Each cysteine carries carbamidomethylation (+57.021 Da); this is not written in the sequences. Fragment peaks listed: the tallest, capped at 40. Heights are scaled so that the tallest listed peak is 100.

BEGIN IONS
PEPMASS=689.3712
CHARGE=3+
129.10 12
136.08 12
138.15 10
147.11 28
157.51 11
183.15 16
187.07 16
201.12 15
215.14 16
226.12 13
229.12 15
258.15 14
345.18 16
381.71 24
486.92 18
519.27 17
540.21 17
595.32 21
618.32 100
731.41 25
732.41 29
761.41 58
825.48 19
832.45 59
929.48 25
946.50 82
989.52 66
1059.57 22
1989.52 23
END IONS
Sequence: QSLAHLQTQLNTLTNQQK (prob. 90%)
Calculated mass: 2065.0916 Da | Intensity explained: 60% | Bond coverage: 6 of 17 | Neutral mass: 2065.092 Da | Residues the ladder does not order: Q1-Q9, T14-Q17
Ions assigned: 618.32 y5, 946.50 y8, 989.52 b9-18, 832.45 y7, 147.11 y1, 929.48 y8-17, 731.41 y6, 1059.57 y9, 519.27 b5-18, 215.14 int(TL), 201.12 int(SL), 258.15 y2-17, 129.10 y1-18

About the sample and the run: Species listed for the study: Spodoptera frugiperda and Trichoplusia ni. Sample conditions: strain: High Five; material: cells; extract: tryptic peptides, high pH reversed-phase prefractionated; method: MaxQuant Andromeda peak list, HCD FTMS. Proteins were digested with trypsin. These are deconvoluted peaks, so an ion of higher charge, the precursor included, can appear at its 1+ m/z.